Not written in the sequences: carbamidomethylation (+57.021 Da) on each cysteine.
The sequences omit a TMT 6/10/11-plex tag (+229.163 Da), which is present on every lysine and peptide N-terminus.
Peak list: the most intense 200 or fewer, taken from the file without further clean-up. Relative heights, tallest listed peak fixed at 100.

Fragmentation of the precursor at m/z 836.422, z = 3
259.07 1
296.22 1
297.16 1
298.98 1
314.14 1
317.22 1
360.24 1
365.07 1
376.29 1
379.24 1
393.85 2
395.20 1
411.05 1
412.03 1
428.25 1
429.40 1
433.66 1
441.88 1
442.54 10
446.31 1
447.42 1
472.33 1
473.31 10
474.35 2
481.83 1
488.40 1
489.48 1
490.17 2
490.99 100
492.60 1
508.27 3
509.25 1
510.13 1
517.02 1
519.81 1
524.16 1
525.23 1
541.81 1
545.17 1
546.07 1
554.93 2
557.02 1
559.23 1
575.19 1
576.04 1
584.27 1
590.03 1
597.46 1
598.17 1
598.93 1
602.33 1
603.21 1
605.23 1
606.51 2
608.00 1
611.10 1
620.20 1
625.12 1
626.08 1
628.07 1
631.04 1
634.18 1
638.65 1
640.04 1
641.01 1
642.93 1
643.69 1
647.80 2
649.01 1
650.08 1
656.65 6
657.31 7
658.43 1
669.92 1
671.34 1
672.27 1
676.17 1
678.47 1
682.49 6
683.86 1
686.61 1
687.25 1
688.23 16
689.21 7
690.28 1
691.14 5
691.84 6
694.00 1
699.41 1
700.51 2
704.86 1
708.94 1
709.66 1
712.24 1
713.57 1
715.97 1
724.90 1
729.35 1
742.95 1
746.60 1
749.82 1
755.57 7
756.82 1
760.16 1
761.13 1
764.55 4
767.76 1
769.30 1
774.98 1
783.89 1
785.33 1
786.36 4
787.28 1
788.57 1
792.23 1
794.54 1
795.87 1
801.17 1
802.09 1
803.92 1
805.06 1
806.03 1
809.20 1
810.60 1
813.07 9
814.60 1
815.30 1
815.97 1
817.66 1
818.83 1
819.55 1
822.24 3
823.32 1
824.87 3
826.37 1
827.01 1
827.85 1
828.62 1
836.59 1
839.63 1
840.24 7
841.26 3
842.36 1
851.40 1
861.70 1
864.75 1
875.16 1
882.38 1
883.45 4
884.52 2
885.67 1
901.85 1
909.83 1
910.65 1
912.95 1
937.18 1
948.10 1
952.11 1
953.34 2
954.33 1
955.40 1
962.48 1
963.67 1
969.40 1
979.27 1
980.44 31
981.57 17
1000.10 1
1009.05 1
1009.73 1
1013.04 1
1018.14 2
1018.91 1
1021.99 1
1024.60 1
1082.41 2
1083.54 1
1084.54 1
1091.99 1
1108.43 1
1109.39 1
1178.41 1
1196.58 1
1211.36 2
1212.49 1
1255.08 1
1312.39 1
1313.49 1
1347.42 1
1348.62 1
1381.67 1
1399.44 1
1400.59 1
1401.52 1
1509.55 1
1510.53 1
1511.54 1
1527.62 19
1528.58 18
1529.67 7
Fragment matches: y7^2 (490.99), y7 (980.44), b12 (1527.62), b12+i (1528.58), y7+i (981.57), b4 (688.23), y6^2 (442.54), y2 (473.31), b13^2 (813.07), b10^2 (657.31), b11-H2O^2 (691.14), y6 (883.45), b12^2 (764.55), y5 (786.36), y6+i (884.52), b11^2 (700.51), y8^2 (554.93), y2+i (474.35), y5+i (787.28)
Rank 1: EEAEPPAEETSQPPPSEPK
Estimated probability: 99%
Modified residues: only the fixed ones; Molecular formula: C103[13C]8H173N23[15N]2O40; Monoisotopic mass: 2506.2481 Da; Cleavages seen: 7 of 18; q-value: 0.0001; Stretches of unproven order: E1-E4, P5-T10, P15-E17, P18-K19

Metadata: The material is from Mus musculus. Digest: trypsin. Ion dissociation was performed by CID. Fragment tolerance: 0.5 m/z.